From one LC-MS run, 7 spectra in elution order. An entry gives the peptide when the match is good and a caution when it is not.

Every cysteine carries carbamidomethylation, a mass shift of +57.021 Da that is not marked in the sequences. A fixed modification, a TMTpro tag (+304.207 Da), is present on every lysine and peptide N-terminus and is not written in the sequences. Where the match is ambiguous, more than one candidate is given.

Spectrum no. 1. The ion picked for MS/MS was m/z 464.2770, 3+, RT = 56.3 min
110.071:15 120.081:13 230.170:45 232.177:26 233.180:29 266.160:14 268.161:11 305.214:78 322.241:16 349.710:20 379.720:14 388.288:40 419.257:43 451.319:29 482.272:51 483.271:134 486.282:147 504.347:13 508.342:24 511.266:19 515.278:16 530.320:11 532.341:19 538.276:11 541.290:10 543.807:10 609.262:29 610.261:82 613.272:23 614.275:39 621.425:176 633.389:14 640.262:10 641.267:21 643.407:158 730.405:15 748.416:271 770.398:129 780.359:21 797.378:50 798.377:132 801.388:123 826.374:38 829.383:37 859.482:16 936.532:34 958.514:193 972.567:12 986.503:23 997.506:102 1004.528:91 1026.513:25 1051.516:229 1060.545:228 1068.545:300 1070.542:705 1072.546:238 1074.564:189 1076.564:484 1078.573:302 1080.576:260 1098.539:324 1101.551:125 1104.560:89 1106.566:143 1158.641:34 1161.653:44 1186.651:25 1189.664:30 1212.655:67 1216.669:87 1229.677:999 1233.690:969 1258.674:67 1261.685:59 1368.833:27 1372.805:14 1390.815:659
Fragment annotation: 451.319 y1 +K | 508.342 y2 +G | 621.425 y3 +L | 379.720 y4(2+) +D[Cation:Na] | 859.482 y5 +T | 972.567 y6 +L | 419.257 b1 +N | 532.341 b2 +L | 633.389 b3 +T | 770.398 b4 +D[Cation:Na] | 504.347 a2 | 1390.815 p | 305.214 tag ion
Peptide: NLTDLGK, carrying a sodium ion in place of a proton (+21.982 Da) at an undetermined site (confidence 0.40)

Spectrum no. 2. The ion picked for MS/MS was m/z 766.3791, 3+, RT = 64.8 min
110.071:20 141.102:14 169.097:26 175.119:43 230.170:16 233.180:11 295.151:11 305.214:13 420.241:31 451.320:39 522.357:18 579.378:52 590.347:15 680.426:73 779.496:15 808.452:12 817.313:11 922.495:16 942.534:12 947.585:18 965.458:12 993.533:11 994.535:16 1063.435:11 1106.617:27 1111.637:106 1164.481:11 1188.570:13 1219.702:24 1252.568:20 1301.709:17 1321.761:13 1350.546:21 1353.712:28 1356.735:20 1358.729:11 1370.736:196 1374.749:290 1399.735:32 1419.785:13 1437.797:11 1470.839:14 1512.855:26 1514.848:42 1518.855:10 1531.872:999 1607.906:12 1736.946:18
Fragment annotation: 451.320 y1 +K | 522.357 y2 +A | 579.378 y3 +G | 680.426 y4 +T | 779.496 y5 +V | 947.585 y7 +PA | 1063.435 b6 | 1164.481 b7 +T | 1350.546 b9 +AD | 817.313 b4-H2O | 965.458 b6-H3PO4 | 1252.568 b9-H3PO4 | 305.214 tag ion
Peptide: M[Oxidation]S[Phospho]ESLDTADPAVTGAK (confidence 0.60); alternatively M[Oxidation]SES[Phospho]LDTADPAVTGAK (confidence 0.25)
The doubt is over which residue is modified.
Organism: Rattus norvegicus

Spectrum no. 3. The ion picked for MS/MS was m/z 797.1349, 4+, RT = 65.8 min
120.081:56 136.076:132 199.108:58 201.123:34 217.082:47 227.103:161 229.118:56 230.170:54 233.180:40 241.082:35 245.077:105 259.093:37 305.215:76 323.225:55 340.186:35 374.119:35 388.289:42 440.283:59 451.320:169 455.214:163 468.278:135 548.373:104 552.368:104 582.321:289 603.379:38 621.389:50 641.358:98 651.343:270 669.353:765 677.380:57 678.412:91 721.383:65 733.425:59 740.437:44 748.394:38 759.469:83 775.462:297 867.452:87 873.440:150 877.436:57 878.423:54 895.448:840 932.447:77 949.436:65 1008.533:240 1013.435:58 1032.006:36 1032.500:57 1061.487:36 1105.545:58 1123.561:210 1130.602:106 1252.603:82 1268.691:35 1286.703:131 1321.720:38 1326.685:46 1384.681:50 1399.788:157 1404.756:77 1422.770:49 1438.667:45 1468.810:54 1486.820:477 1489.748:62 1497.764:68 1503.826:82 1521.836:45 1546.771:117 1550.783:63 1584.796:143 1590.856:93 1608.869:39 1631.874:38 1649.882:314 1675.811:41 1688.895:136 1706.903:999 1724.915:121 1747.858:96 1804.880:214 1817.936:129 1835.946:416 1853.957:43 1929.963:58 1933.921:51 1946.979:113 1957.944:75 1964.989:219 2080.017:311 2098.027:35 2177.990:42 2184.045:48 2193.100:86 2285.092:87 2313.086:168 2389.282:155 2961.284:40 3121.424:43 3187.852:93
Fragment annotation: 451.320 y1 +K | 552.368 y2 +T | 873.440 y5 +PGS[Phospho] | 1384.681 y9 | 1497.764 y10 +I | 1584.796 y11 +S | 1747.858 y12 +Y | 1804.880 y13 +G | 1933.921 y14 +E | 2177.990 y16 +DE | 468.278 b1 +Y | 582.321 b2 +N | 669.353 b3 +S | 895.448 b5 +PE | 1008.533 b6 +L | 1123.561 b7 +D | 1252.603 b8 +E | 1438.667 b10 +EG | 1957.944 b14 | 2184.045 b16 +PE | 2313.086 b17 +E | 621.389 y3-H3PO4 | 678.412 y4-H3PO4 | 775.462 y5-H3PO4 | 1130.602 y8-H3PO4 | 1286.703 y9-H3PO4 | 1399.788 y10-H3PO4 | 1486.820 y11-H3PO4 | 1649.882 y12-H3PO4 | 1706.903 y13-H3PO4 | 1835.946 y14-H3PO4 | 1964.989 y15-H3PO4 | 2080.017 y16-H3PO4 | 2193.100 y17-H3PO4 | 651.343 b3-H2O | 748.394 b4-H2O | 877.436 b5-H2O | 878.423 b5-NH3 | 1105.545 b7-H2O | 440.283 a1 | 641.358 a3 | 867.452 a5 | 1929.963 a14 | 2285.092 a17 | 199.108 internal PE-CO | 201.123 internal SI | 217.082 internal DE-CO | 227.103 internal PE | 229.118 internal LD | 241.082 internal EE-H2O | 245.077 internal DE | 259.093 internal EE | 340.186 internal PEL | 374.119 internal DEE | 455.214 internal PELD | 136.076 immonium Y | 305.215 tag ion
Peptide: YNSPELDEEGYSIRPEEPGS[Phospho]TK (confidence 0.98)
Mods: phosphorylation on S20
Elemental formula: C123[13C]14H212N29[15N]4O51P
Theoretical neutral mass: 3184.5099 Da
Share of listed intensity explained: 77%
Organism: Rattus norvegicus
Stretches of unproven order: P4-E5, P15-E16, P18-S20

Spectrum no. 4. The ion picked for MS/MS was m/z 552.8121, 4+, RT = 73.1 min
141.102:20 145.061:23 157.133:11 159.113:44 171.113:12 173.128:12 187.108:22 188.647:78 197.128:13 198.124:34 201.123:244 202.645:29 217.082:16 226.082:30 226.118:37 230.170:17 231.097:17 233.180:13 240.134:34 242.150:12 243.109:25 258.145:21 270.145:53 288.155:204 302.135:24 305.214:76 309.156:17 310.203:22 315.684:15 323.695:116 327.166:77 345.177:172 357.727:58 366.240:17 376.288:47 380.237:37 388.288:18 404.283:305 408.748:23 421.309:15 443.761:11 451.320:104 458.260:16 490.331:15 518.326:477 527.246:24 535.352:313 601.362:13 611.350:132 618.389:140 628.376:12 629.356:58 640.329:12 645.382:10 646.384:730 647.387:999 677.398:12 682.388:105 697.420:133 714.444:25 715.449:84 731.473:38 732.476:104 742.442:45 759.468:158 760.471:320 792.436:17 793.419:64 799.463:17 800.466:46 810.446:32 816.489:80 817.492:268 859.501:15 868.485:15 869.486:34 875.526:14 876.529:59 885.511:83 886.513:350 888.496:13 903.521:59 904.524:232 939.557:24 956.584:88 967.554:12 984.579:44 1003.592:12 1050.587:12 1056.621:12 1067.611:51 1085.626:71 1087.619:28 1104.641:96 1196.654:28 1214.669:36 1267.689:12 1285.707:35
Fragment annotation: 451.320 y1 +K | 611.350 y2 +C | 682.388 y3 +A | 810.446 y4 +Q | 404.283 b1 +V | 518.326 b2 +N | 646.384 b3 +Q | 759.468 b4 +I | 816.489 b5 +G | 903.521 b6 +S | 1085.626 b8 +VT[Dehydrated] | 1214.669 b9 +E | 1285.707 b10 +A | 792.436 y4-H2O | 793.419 y4-NH3 | 628.376 b3-H2O | 629.356 b3-NH3 | 742.442 b4-NH3 | 799.463 b5-NH3 | 885.511 b6-H2O | 984.579 b7-H2O | 1067.611 b8-H2O | 1196.654 b9-H2O | 1267.689 b10-H2O | 376.288 a1 | 490.331 a2 | 618.389 a3 | 731.473 a4 | 875.526 a6 | 145.061 internal GS | 159.113 internal SV-CO | 171.113 internal IG | 187.108 internal SV | 240.134 internal IGS-H2O | 242.150 internal QI | 243.109 internal NQ | 258.145 internal IGS | 270.145 internal SVT[Dehydrated] | 327.166 internal GSVT[Dehydrated] | 305.214 tag ion
Peptide: VNQIGSVT[Dehydrated]EAIQACK (confidence 0.60); alternatively VNQIGS[Dehydrated]VTEAIQACK (confidence 0.20); alternatively VNQIGSVTE[Dehydrated]AIQACK (confidence 0.05)
The doubt is over which residue is modified.
Organism: Rattus norvegicus

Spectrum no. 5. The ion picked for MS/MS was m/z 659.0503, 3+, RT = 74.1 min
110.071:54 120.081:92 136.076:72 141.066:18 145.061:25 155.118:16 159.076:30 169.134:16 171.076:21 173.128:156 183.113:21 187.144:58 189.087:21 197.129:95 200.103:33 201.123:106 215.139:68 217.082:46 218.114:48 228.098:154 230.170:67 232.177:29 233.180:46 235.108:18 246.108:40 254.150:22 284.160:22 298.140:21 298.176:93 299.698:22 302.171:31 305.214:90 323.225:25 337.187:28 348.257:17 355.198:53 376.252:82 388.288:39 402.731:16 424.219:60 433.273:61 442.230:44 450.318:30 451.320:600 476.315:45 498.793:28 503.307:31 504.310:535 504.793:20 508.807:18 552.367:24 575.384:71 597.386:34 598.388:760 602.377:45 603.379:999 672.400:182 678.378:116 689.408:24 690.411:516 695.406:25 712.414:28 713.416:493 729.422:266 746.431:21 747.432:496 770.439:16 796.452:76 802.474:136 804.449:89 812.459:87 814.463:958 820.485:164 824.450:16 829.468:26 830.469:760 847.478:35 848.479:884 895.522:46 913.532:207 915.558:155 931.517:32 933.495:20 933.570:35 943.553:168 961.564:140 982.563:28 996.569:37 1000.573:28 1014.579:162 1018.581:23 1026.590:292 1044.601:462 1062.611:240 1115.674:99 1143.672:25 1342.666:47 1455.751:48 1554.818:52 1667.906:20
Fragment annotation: 451.320 y1 +K | 598.388 y2 +F | 299.698 y2(2+) | 713.416 y3 +D | 814.463 y4 +T | 913.532 y5 +V | 1014.579 y6 +T | 376.252 b1 +A | 433.273 b2 +G | 504.310 b3 +A | 603.379 b4 +V | 690.411 b5 +S | 747.432 b6 +G | 848.479 b7 +T | 961.564 b8 +L | 1062.611 b9 +T | 695.406 y3-H2O | 796.452 y4-H2O | 895.522 y5-H2O | 996.569 y6-H2O | 498.793 y6-H2O(2+) | 678.378 y10-NH3(2+) | 672.400 b5-H2O | 729.422 b6-H2O | 830.469 b7-H2O | 943.553 b8-H2O | 1044.601 b9-H2O | 1143.672 b10-H2O | 348.257 a1 | 476.315 a3 | 575.384 a4 | 820.485 a7 | 933.570 a8 | 141.066 internal GT-H2O | 145.061 internal SG | 159.076 internal GT | 173.128 internal TV-CO | 183.113 internal TV-H2O | 187.144 internal TL-CO | 189.087 internal TD-CO | 197.129 internal TL-H2O | 201.123 internal TV | 215.139 internal TL | 217.082 internal TD | 228.098 internal SGT-H2O | 246.108 internal SGT | 284.160 internal TVT-H2O | 302.171 internal TVT | 120.081 immonium F | 305.214 tag ion
Peptide: AGAVSGTLTVTDFK (confidence 0.99)
Mods: only the fixed ones
Elemental formula: C76[13C]14H149N17[15N]4O27
Theoretical neutral mass: 1974.1283 Da
Share of listed intensity explained: 82%
Organism: Rattus norvegicus
Cleavage: one end was not made by the enzyme
Stretches of unproven order: none

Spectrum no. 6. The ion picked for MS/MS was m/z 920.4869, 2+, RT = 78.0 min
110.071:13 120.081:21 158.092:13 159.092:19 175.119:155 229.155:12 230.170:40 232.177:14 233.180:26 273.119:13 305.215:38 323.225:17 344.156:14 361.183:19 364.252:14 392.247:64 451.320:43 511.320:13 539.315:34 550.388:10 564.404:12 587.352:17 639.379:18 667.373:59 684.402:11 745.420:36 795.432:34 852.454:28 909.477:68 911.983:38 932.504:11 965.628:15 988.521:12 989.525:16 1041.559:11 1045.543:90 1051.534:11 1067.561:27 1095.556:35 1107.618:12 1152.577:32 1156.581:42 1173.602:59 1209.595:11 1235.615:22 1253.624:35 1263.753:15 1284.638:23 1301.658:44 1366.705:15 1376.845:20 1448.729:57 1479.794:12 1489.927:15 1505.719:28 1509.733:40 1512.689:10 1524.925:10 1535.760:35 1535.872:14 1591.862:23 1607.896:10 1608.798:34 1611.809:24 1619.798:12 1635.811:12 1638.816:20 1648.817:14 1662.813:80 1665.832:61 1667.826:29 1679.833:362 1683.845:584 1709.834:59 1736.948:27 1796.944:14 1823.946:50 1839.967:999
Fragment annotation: 175.119 y1 +R | 361.183 y3 +AD | 587.352 y5 +LL | 745.420 y7 +GT | 988.521 y9 +GW | 1045.543 y10 +G | 1173.602 y11 +Q | 1301.658 y12 +Q | 1448.729 y13 +F | 392.247 b1 +S | 539.315 b2 +F | 667.373 b3 +Q | 795.432 b4 +Q | 852.454 b5 +G | 909.477 b6 +G | 1095.556 b7 +W | 1152.577 b8 +G | 1253.624 b9 +T | 1366.705 b10 +L | 1479.794 b11 +L | 158.092 y1-NH3 | 273.119 y2-NH3 | 344.156 y3-NH3 | 1156.581 y11-NH3 | 1284.638 y12-NH3 | 1235.615 b9-H2O | 1648.817 b13-NH3 | 364.252 a1 | 511.320 a2 | 639.379 a3 | 1067.561 a7 | 911.983 p-NH3(2+) | 1839.967 p | 120.081 immonium F | 159.092 immonium W | 305.215 tag ion
Peptide: SFQQGGWGTLLADR (confidence 0.99)
Mods: only the fixed ones
Elemental formula: C76[13C]7H127N21[15N]2O24
Theoretical neutral mass: 1838.9600 Da
Share of listed intensity explained: 54%
Organism: Rattus norvegicus
Cleavage: one end was not made by the enzyme
Stretches of unproven order: A12-D13

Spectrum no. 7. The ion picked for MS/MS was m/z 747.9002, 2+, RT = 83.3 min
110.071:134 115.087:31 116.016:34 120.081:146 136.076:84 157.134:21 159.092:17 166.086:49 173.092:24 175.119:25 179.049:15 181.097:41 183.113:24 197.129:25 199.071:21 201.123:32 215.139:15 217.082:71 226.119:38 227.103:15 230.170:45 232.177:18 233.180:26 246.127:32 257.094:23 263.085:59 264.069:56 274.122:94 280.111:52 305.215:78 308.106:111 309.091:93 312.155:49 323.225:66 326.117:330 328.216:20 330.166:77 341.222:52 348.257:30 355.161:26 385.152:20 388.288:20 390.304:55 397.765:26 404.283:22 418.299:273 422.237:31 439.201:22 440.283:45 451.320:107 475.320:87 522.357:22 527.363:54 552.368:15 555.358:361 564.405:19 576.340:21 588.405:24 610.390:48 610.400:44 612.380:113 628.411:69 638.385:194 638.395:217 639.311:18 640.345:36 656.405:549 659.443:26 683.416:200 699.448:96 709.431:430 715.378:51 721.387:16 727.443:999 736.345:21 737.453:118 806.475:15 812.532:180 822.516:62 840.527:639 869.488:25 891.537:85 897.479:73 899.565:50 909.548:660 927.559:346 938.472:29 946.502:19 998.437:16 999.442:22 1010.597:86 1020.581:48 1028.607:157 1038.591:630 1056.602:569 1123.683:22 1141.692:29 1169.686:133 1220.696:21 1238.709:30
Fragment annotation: 166.086 y1 +F | 326.117 y2 +C | 439.201 y3 +L | 418.299 b1 +L | 555.358 b2 +H | 656.405 b3 +T | 727.443 b4 +A | 840.527 b5 +L | 927.559 b6 +S | 1056.602 b7 +E | 1169.686 b8 +L | 308.106 y2-H2O | 638.395 b3-H2O | 709.431 b4-H2O | 822.516 b5-H2O | 909.548 b6-H2O | 1038.591 b7-H2O | 576.340 b8-H2O(2+) | 390.304 a1 | 527.363 a2 | 628.411 a3 | 699.448 a4 | 812.532 a5 | 899.565 a6 | 1028.607 a7 | 1141.692 a8 | 173.092 internal TA | 183.113 internal LS-H2O | 199.071 internal SE-H2O | 201.123 internal LS | 217.082 internal SE | 246.127 internal LC-CO | 274.122 internal LC | 312.155 internal LSE-H2O | 330.166 internal LSE | 110.071 immonium H | 120.081 immonium F | 305.215 tag ion
Peptide: LHTALSELCF (confidence 0.99)
Mods: only the fixed ones
Elemental formula: C61[13C]7H108N14[15N]2O19S
Theoretical neutral mass: 1493.7873 Da
Share of listed intensity explained: 74%
Organism: Rattus norvegicus
Cleavage: one end was not made by the enzyme
Stretches of unproven order: none

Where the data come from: Sample from Rattus norvegicus. Recorded for this sample: material: hippocampus; time: aged (70 weeks old at start); tmt mix: ethanol gavage and water gavage rats; fraction: 8. Enzyme: trypsin. These spectra were measured on Q Exactive HF.